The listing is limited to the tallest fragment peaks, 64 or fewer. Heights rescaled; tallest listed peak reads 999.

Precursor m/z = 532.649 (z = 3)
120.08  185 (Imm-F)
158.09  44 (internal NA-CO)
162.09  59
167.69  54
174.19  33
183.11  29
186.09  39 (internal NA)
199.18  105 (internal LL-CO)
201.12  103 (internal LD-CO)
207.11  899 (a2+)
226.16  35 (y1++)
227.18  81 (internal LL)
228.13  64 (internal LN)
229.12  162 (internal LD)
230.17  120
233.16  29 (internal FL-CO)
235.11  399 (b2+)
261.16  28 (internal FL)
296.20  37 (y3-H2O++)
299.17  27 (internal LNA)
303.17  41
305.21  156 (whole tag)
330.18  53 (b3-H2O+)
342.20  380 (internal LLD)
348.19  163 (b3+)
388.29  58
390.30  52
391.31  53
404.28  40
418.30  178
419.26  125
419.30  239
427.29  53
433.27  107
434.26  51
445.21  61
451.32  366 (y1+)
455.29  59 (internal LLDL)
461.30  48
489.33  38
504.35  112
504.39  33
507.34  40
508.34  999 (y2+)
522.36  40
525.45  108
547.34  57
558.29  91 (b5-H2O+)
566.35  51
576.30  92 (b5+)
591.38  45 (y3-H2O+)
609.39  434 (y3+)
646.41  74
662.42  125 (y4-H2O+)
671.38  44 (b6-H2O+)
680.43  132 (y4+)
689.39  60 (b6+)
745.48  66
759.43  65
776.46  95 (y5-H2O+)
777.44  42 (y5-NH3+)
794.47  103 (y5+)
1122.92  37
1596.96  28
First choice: SFLLDLLNATGK[+304.2071] [near certain]
Modified residues: a TMTpro tag on K12
Elemental formula: C67[13C]7H123N15[15N]2O21
Share of listed intensity explained: 73%
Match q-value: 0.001
Residues whose order the peaks leave open: S1-F2, L4-D5

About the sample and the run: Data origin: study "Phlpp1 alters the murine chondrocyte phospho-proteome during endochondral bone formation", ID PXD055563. In terms of species, the sample is from Mus musculus. The sample: material: chondrocytes; extract: total protein (unenriched); fraction: 08. Proteolysis: trypsin. Recorded on Orbitrap Fusion Lumos.